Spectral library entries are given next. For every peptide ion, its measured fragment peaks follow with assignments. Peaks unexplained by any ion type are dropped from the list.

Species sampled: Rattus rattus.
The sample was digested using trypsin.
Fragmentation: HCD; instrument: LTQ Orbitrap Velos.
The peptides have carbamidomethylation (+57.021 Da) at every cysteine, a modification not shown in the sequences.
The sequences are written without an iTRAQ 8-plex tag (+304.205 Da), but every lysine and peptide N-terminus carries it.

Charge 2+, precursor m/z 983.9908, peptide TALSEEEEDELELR
(102.06, 14) E immonium,
(112.09, 8) R-17 immonium,
(158.09, 32) y1-17,
(175.12, 93) y1,
(199.07, 7) int SE-18,
(215.14, 14) int EL-28,
(217.08, 17) int SE,
(225.12, 8) int EL-18,
(227.07, 7) int ED-18,
(241.08, 19) int EE-18,
(243.13, 19) int EL,
(245.08, 24) int ED,
(259.10, 20) int EE,
(271.18, 26) y2-17,
(288.20, 100) y2,
(305.21, 8) whole tag,
(328.11, 7) int SEE-18,
(346.12, 14) int SEE,
(356.11, 15) int EED-18,
(370.12, 10) int EEE-18,
(374.12, 12) int EED,
(388.13, 7) int EEE,
(406.26, 43) b1,
(417.25, 8) y3,
(449.30, 12) a2,
(459.28, 25) b2-18,
(475.17, 7) int SEEE,
(477.29, 54) b2,
(530.33, 29) y4,
(562.39, 9) a3,
(590.38, 20) b3,
(641.36, 12) y5-18,
(659.37, 62) y5,
(677.41, 8) b4,
(774.40, 14) y6,
(806.46, 8) b5,
(903.45, 9) y7,
(935.49, 7) b6,
(1032.49, 8) y8
Certainty: secure

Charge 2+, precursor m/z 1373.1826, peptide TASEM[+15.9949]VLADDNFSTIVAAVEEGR
(158.09, 39) y1-17,
(175.12, 51) y1,
(215.11, 16) y2-17,
(232.14, 100) y2,
(242.15, 24) int VAA,
(361.18, 59) y3,
(378.26, 15) a1,
(406.26, 100) b1,
(449.30, 21) a2,
(459.28, 38) b2-18,
(477.29, 77) b2,
(490.23, 20) y4,
(536.33, 26) a3,
(546.32, 44) b3-18,
(564.33, 65) b3,
(589.30, 17) y5,
(660.34, 23) y6,
(665.37, 33) a4,
(675.36, 37) b4-18,
(693.37, 85) b4,
(731.37, 34) y7,
(776.40, 96) b5-64,
(830.45, 19) y8,
(840.40, 29) b5,
(875.47, 16) b6-64,
(943.53, 18) y9
Certainty: secure